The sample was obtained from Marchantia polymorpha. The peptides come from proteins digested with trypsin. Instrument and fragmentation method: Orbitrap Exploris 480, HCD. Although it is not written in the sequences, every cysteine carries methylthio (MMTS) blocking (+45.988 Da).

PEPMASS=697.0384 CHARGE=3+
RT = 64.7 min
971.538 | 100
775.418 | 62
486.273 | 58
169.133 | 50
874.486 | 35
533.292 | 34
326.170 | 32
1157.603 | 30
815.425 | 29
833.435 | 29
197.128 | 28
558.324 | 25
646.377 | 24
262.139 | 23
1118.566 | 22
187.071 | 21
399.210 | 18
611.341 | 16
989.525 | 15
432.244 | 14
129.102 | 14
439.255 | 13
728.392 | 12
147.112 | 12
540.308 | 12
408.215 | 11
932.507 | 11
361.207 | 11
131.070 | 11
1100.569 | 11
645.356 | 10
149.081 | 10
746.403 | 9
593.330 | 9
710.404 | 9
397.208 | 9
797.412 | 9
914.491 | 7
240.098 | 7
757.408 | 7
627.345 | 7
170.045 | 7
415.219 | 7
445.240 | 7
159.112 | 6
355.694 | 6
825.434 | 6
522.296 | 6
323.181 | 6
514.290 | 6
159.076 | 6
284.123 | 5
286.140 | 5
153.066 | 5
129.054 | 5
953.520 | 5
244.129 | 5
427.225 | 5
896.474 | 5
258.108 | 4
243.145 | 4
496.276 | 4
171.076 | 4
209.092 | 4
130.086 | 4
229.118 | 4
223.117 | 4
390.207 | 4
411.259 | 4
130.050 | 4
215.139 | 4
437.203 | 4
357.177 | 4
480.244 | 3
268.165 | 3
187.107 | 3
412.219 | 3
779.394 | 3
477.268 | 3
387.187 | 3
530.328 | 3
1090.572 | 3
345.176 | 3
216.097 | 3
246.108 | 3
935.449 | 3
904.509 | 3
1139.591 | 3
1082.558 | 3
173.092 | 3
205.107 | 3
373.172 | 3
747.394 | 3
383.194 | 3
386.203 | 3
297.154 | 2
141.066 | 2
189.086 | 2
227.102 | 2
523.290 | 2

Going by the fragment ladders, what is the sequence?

The 3+ precursor at m/z 697.0384 corresponds to a neutral mass of 2088.093 Da.

Reading from the C-terminal end, the y series starts at water plus a proton (19.018):
y1 147.112: +128.094 = K
y2 262.139: +115.027 = D
y3 361.207: +99.068 = V
y4 432.244: +71.037 = A
y5 533.292: +101.048 = T
y6 646.377: +113.085 = L/I
y7 775.418: +129.041 = E
y8 874.486: +99.068 = V
y9 971.538: +97.052 = P
y? 1157.603: +186.065 = a mass that would fit W, or A + D, or E + G
The last y ion falls 931.50 short of MH+, which corresponds to an unresolved gap

b ladder from the N-terminus, baseline proton = 1.007:
b2 243.145: +242.138 = a mass that would fit E + L/I, or K + N
b4 445.240: +202.095 = a mass that would fit A + M, or T + T
b5 558.324: +113.084 = L/I
b6 645.356: +87.032 = S
b7 746.403: +101.047 = T
b8 833.435: +87.032 = S
b9 932.507: +99.072 = V
b10 989.525: +57.018 = G
b11 1118.566: +129.041 = E

Sequence with mass gaps: <242.138><202.095>LSTSVGEPVELTAVDK. Each L may be isoleucine.

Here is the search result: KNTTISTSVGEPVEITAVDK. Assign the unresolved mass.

KN accounts for the 242.138 gap (calc. 242.138).
TT accounts for the 202.095 gap (calc. 202.095).
Total: 2088.095 Da calculated, 2088.093 Da from the precursor.

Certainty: 0.99
Matched peaks:
  129.102 y1-H2O
  130.086 y1-NH3
  147.112 y1
  159.076 internal GE-CO
  159.112 internal SV-CO
  169.133 internal PV-CO
  171.076 internal ST-H2O
  173.092 internal TA
  187.071 internal GE
  187.107 internal SV
  189.086 internal ST
  197.128 internal PV
  209.092 internal EP-H2O
  215.139 internal TI
  216.097 internal NT
  227.102 internal EP
  229.118 internal VE
  243.145 b2
  244.129 y2-H2O
  262.139 y2
  284.123 internal GEP
  286.140 internal VGE
  323.181 b6^2+
  326.170 internal EPV
  345.176 internal TSVG
  361.207 y3
  373.172 internal SVGE
  383.194 internal VGEP
  387.187 internal TAVD
  408.215 b8-H2O^2+
  415.219 y4-NH3
  427.225 b4-H2O
  432.244 y4
  439.255 internal PVEI
  445.240 b4
  477.268 y9-H2O^2+
  486.273 y9^2+
  530.328 a5
  533.292 y5
  540.308 b5-H2O
  558.324 b5
  611.341 internal PVEITA
  627.345 b6-H2O
  645.356 b6
  646.377 y6
  728.392 b7-H2O
  746.403 b7
  757.408 y7-H2O
  775.418 y7
  815.425 b8-H2O
  833.435 b8
  874.486 y8
  904.509 a9
  914.491 b18^2+
  932.507 b9
  953.520 y9-H2O
  971.538 y9
  989.525 b10
  1090.572 a11
  1118.566 b11
  1139.591 y11-H2O
  1157.603 y11